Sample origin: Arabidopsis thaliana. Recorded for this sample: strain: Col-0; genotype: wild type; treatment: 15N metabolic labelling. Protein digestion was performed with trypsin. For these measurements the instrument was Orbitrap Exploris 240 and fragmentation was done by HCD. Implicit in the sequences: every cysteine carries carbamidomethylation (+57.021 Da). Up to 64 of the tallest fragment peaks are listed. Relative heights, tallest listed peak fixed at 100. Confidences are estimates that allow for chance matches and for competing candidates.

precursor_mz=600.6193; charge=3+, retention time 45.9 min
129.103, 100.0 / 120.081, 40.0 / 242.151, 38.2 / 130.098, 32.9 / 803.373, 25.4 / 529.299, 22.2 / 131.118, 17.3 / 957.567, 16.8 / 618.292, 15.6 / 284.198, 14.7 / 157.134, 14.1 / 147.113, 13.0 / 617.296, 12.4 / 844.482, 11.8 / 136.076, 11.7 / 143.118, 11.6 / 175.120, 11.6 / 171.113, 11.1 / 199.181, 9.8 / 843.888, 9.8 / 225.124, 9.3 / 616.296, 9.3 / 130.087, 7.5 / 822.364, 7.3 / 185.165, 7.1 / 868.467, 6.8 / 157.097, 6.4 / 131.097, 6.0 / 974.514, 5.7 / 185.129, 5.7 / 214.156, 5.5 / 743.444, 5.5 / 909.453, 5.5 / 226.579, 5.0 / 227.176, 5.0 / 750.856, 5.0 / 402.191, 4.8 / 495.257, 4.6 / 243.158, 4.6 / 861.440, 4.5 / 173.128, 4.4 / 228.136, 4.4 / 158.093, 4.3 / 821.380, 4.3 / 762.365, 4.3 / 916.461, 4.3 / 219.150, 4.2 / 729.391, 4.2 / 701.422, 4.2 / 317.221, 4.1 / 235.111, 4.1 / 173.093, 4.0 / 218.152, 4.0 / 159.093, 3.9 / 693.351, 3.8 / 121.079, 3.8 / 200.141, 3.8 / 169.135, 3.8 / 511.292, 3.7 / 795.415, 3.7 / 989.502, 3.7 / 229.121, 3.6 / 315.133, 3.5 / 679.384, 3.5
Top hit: LGEDFSELNKDFTER - confident
PTMs: none
Chemical formula: C78H118N20O29
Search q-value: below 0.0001
Observed mass: 1798.836 Da
Interpreted peaks: 120.081 (F immonium), 143.118 (a2), 158.093 (y1-NH3), 171.113 (b2), 175.120 (y1), 693.351 (y11++), 750.856 (y12++), 795.415 (y6), 843.888 (y14++), 909.453 (y7)